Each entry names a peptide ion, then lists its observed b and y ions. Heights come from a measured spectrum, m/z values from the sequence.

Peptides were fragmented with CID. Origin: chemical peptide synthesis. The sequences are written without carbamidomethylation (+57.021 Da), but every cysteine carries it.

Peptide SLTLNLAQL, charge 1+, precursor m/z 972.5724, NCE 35
302.171 ... 1 (b3)
331.198 ... 1 (y3)
415.255 ... 1 (b4)
444.282 ... 3 (y4)
529.298 ... 5 (b5)
558.325 ... 7 (y5)
642.382 ... 33 (b6)
671.409 ... 9 (y6)
713.419 ... 38 (b7)
772.456 ... 14 (y7)
841.478 ... 100 (b8)
885.540 ... 1 (y8)

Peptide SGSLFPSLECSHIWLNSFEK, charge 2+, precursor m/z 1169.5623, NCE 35
345.177 ... 1 (b4)
423.224 ... 2 (y3)
492.245 ... 4 (b5)
510.256 ... 4 (y4)
589.298 ... 1 (b6)
624.299 ... 10 (y5)
676.330 ... 1 (b7)
708.335 ... 1 (b13 2+)
710.838 ... 1 (y11 2+)
737.383 ... 11 (y6)
775.359 ... 1 (y12 2+)
789.414 ... 2 (b8)
801.375 ... 1 (b14 2+)
831.901 ... 3 (y13 2+)
875.417 ... 1 (y14 2+)
914.938 ... 4 (b16 2+)
918.457 ... 2 (b9)
923.462 ... 100 (y7)
923.943 ... 100 (y15 2+)
958.454 ... 2 (b17 2+)
997.477 ... 41 (y16 2+)
1036.546 ... 11 (y8)
1054.020 ... 8 (y17 2+)
1078.487 ... 3 (b10)
1096.510 ... 5 (b19 2+)
1097.536 ... 13 (y18 2+)
1173.605 ... 1 (y9)
1260.637 ... 8 (y10)
1302.578 ... 7 (b12)
1415.662 ... 23 (b13)
1420.668 ... 17 (y11)
1549.710 ... 17 (y12)
1601.742 ... 7 (b14)
1662.794 ... 4 (y13)
1714.826 ... 8 (b15)
1749.827 ... 4 (y14)
1828.869 ... 6 (b16)
1846.879 ... 38 (y15)
1915.901 ... 1 (b17)
1993.948 ... 1 (y16)

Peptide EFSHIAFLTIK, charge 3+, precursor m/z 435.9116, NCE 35
147.113 ... 1 (y1)
181.126 ... 1 (y3 2+)
237.668 ... 11 (y4 2+)
251.108 ... 1 (b4 2+)
260.197 ... 5 (y2)
277.118 ... 1 (b2)
307.650 ... 1 (b5 2+)
311.202 ... 35 (y5 2+)
343.169 ... 1 (b6 2+)
346.721 ... 3 (y6 2+)
361.245 ... 31 (y3)
364.150 ... 1 (b3)
403.263 ... 2 (y7 2+)
471.792 ... 5 (y8 2+)
473.245 ... 1 (b8 2+)
474.329 ... 33 (y4)
501.209 ... 1 (b4)
515.308 ... 17 (y9 2+)
523.769 ... 1 (b9 2+)
580.311 ... 1 (b10 2+)
588.842 ... 1 (y10 2+)
614.293 ... 1 (b5)
621.397 ... 100 (y5)
685.330 ... 1 (b6)
692.434 ... 3 (y6)
805.518 ... 1 (y7)
945.483 ... 1 (b8)
1029.609 ... 1 (y9)

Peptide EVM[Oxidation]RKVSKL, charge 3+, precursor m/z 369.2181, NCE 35
132.102 ... 5 (y1)
174.118 ... 1 (y3 2+)
223.652 ... 4 (y4 2+)
229.118 ... 1 (b2)
260.197 ... 1 (y2)
287.700 ... 1 (y5 2+)
330.679 ... 1 (b5 2+)
347.229 ... 7 (y3)
365.750 ... 1 (y6 2+)
376.154 ... 1 (b3)
380.213 ... 1 (b6 2+)
423.729 ... 2 (b7 2+)
439.268 ... 15 (y7 2+)
446.297 ... 10 (y4)
487.776 ... 100 (b8 2+)
532.255 ... 1 (b4)
660.350 ... 1 (b5)
759.418 ... 1 (b6)
846.450 ... 1 (b7)
877.529 ... 1 (y7)

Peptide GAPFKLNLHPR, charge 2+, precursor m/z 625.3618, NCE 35
226.119 ... 2 (b3)
251.145 ... 2 (b5 2+)
272.172 ... 13 (y2)
373.187 ... 9 (b4)
375.224 ... 1 (y6 2+)
409.231 ... 11 (y3)
439.272 ... 9 (y7 2+)
501.282 ... 3 (b5)
522.315 ... 7 (y4)
538.306 ... 2 (b10 2+)
561.333 ... 100 (y9 2+)
596.851 ... 10 (y10 2+)
614.366 ... 10 (b6)
636.358 ... 13 (y5)
728.409 ... 3 (b7)
749.442 ... 23 (y6)
841.493 ... 6 (b8)
877.537 ... 7 (y7)
978.552 ... 15 (b9)
1024.605 ... 3 (y8)
1075.605 ... 3 (b10)
1121.658 ... 15 (y9)
1192.695 ... 1 (y10)

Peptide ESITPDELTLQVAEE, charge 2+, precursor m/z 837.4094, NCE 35
277.103 ... 10 (y2)
330.166 ... 9 (b3)
348.140 ... 22 (y3)
431.214 ... 41 (b4)
447.209 ... 32 (y4)
528.266 ... 2 (b5)
575.267 ... 98 (y5)
643.293 ... 10 (b6)
688.351 ... 47 (y6)
772.336 ... 64 (b7)
789.399 ... 96 (y7)
885.420 ... 66 (b8)
902.483 ... 54 (y8)
986.468 ... 40 (b9)
1031.526 ... 6 (y9)
1099.552 ... 100 (b10)
1146.552 ... 1 (y10)
1227.610 ... 68 (b11)
1243.605 ... 100 (y11)
1326.679 ... 75 (b12)
1344.653 ... 36 (y12)
1397.716 ... 48 (b13)
1457.737 ... 1 (y13)
1526.758 ... 11 (b14)

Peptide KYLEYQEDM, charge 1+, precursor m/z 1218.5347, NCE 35
394.128 ... 1 (y3)
405.250 ... 2 (b3)
522.186 ... 2 (y4)
534.292 ... 10 (b4)
685.250 ... 6 (y5)
697.356 ... 22 (b5)
814.292 ... 2 (y6)
825.414 ... 24 (b6)
927.376 ... 7 (y7)
954.457 ... 41 (b7)
1069.484 ... 100 (b8)
1090.440 ... 8 (y8)

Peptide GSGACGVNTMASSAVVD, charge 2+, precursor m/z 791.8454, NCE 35
233.113 ... 16 (y2)
273.119 ... 5 (b4)
332.182 ... 14 (y3)
403.219 ... 18 (y4)
433.150 ... 22 (b5)
490.171 ... 28 (b6)
490.251 ... 28 (y5)
577.283 ... 37 (y6)
589.240 ... 66 (b7)
648.320 ... 44 (y7)
703.283 ... 50 (b8)
779.360 ... 34 (y8)
804.331 ... 20 (b9)
880.408 ... 32 (y9)
935.371 ... 59 (b10)
994.451 ... 75 (y10)
1006.408 ... 52 (b11)
1093.440 ... 31 (b12)
1093.519 ... 31 (y11)
1150.541 ... 18 (y12)
1180.472 ... 22 (b13)
1251.509 ... 47 (b14)
1310.572 ... 7 (y13)
1350.578 ... 100 (b15)
1381.609 ... 3 (y14)
1438.630 ... 1 (y15)